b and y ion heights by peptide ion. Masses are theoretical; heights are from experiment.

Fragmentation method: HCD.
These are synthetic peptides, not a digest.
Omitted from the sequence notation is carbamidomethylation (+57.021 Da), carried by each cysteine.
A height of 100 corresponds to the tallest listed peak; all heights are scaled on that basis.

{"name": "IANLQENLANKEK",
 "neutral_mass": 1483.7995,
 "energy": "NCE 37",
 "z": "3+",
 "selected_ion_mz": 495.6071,
 "data": [[147.113,22,"y1"],[185.128,61,"b2"],[276.155,28,"y2"],[299.171,87,"b3"],[351.711,4,"y6^2+"],[404.250,32,"y3"],[408.732,4,"y7^2+"],[412.255,12,"b4"],[518.293,53,"y4"],[537.283,12,"y9^2+"],[589.330,100,"y5"],[593.825,18,"y10^2+"],[650.846,13,"y11^2+"],[669.357,7,"b6"],[686.365,15,"y12^2+"],[702.414,35,"y6"],[783.400,7,"b7"],[816.457,57,"y7"],[945.500,82,"y8"],[1073.559,38,"y9"],[1186.643,9,"y10"]]}

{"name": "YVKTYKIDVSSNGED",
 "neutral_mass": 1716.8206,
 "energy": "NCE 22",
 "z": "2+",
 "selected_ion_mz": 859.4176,
 "data": [[263.139,12,"b2"],[492.282,13,"b4"],[521.184,10,"y5"],[608.216,34,"y6"],[655.345,9,"b5"],[699.867,13,"b12^2+"],[707.284,14,"y7"],[728.352,59,"y13^2+"],[792.899,100,"b14^2+"],[822.311,13,"y8"],[896.524,21,"b7"],[1011.551,22,"b8"],[1063.490,16,"y10"],[1110.619,35,"b9"],[1197.651,10,"b10"],[1226.554,12,"y11"],[1327.601,20,"y12"]]}

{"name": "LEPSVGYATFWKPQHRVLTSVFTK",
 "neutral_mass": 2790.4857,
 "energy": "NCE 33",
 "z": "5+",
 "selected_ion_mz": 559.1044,
 "data": [[147.113,30,"y1"],[243.134,34,"b2"],[248.160,19,"y2"],[395.229,12,"y3"],[514.303,5,"y13^3+"],[576.330,14,"y14^3+"],[583.309,23,"b6"],[625.353,23,"y15^3+"],[659.035,32,"y16^3+"],[682.714,25,"y17^3+"],[706.904,100,"y12^2+"],[746.372,9,"b7"],[756.076,14,"y19^3+"],[770.952,28,"y13^2+"],[818.109,9,"y21^3+"],[863.991,24,"y14^2+"],[937.525,9,"y15^2+"]]}

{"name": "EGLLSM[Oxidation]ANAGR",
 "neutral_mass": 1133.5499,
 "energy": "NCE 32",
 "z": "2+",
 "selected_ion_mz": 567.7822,
 "data": [[175.119,4,"y1"],[187.071,36,"b2"],[232.140,9,"y2"],[300.155,43,"b3"],[303.178,9,"y3"],[318.150,4,"y6^2+"],[361.666,11,"y7^2+"],[413.239,2,"b4"],[417.220,17,"y4"],[418.208,11,"y8^2+"],[474.750,2,"y9^2+"],[488.258,38,"y5"],[500.271,1,"b5"],[503.261,1,"y10^2+"],[635.293,29,"y6"],[647.307,1,"b6"],[718.344,1,"b7"],[722.325,100,"y7"],[835.409,30,"y8"],[948.493,2,"y9"],[1005.515,1,"y10"]]}